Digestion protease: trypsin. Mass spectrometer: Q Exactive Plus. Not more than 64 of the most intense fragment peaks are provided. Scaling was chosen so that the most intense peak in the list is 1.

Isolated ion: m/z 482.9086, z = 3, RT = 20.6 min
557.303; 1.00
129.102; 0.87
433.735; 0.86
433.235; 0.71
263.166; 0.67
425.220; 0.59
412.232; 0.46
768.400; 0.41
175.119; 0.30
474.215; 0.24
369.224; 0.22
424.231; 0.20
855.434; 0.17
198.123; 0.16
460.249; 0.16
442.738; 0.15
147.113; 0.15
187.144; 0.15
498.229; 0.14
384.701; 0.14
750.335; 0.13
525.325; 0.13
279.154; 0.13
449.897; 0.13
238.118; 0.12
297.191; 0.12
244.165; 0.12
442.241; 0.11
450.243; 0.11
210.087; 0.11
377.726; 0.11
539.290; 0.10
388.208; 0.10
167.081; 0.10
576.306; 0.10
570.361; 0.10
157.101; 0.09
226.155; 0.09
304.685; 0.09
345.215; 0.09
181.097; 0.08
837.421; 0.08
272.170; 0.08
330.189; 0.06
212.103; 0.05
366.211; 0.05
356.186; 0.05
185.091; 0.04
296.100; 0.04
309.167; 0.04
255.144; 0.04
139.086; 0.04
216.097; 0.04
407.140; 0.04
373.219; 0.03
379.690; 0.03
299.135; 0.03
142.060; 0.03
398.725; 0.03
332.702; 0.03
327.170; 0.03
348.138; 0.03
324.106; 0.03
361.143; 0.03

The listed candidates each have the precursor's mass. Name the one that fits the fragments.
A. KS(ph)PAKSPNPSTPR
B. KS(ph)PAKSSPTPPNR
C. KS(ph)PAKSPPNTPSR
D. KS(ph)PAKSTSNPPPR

Answer: A
The number of matched b and y ions is 11 for A, 6 for B, 7 for C and 8 for D.

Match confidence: 0.99
Ions assigned: {"y5": 557.30, "y7": 768.40, "y1": 175.12, "y8": 855.43, "b2-H3PO4": 198.12, "y4": 460.25, "y7(2+)": 384.70, "y5(2+)": 279.15, "int PAK": 297.19, "y4-H2O": 442.24, "prec-H3PO4(3+)": 450.24, "y5-H2O": 539.29, "y11(2+)": 576.31, "y8-H2O": 837.42, "y2": 272.17, "b4-H3PO4": 366.21, "b2": 296.10, "y2-NH3": 255.14, "y3": 373.22, "int SPN": 299.14, "y6-H2O(2+)": 327.17}